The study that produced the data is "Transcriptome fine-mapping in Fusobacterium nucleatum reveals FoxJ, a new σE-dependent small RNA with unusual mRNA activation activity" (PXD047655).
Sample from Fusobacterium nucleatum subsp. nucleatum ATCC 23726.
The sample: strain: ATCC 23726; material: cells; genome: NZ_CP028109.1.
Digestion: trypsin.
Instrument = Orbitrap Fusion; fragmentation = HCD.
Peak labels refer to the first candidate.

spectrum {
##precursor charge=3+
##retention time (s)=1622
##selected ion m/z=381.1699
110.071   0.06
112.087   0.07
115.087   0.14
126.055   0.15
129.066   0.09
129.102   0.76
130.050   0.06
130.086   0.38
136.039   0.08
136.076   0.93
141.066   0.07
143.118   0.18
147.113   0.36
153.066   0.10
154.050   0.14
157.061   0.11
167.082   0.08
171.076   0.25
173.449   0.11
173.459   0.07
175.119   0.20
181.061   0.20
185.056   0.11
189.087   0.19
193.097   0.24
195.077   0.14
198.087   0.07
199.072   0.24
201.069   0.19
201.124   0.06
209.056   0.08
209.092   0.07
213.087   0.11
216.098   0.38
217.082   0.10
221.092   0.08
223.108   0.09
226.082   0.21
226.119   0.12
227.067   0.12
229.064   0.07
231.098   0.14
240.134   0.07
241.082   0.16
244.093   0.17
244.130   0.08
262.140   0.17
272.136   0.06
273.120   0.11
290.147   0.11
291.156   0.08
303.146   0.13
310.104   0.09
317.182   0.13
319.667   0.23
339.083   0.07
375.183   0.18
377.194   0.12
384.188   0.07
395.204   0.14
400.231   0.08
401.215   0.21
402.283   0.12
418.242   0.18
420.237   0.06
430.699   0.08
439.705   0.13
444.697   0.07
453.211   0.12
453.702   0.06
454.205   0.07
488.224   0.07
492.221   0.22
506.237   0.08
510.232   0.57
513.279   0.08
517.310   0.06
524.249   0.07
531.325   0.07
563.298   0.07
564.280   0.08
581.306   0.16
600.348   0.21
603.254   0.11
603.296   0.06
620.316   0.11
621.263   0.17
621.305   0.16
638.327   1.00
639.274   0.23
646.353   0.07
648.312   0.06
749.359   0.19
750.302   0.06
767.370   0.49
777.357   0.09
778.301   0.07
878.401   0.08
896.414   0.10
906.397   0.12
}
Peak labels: y1 at 147.113, y2 at 262.140, y3 at 418.242, y4 at 581.306, y4^2 at 291.156, y5 at 638.327, y5^2 at 319.667, y6 at 767.370, y6^2 at 384.188, y7 at 896.414, y1-H2O at 129.102, y1-NH3 at 130.086, y2-H2O at 244.130, y3-H2O at 400.231, y3-NH3 at 401.215, y4-H2O at 563.298, y4-NH3 at 564.280, y5-H2O at 620.316, y5-NH3 at 621.305, y6-H2O at 749.359, y6-H2O^2 at 375.183, y7-H2O at 878.401, y7-H2O^2 at 439.705, b2-NH3 at 229.064, GYR internal at 377.194, GYRD internal at 492.221, EGYR internal at 506.237, Imm-R-NH3 at 112.087, Imm-Y at 136.076
Candidate: MNEEGYRDK, secure, 99%
Modified residues: none | Bonds covered: 7 of 8 | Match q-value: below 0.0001 | From protein: Beta-eliminating lyase (tnaA, D5RF17) | Observed mass: 1140.488 Da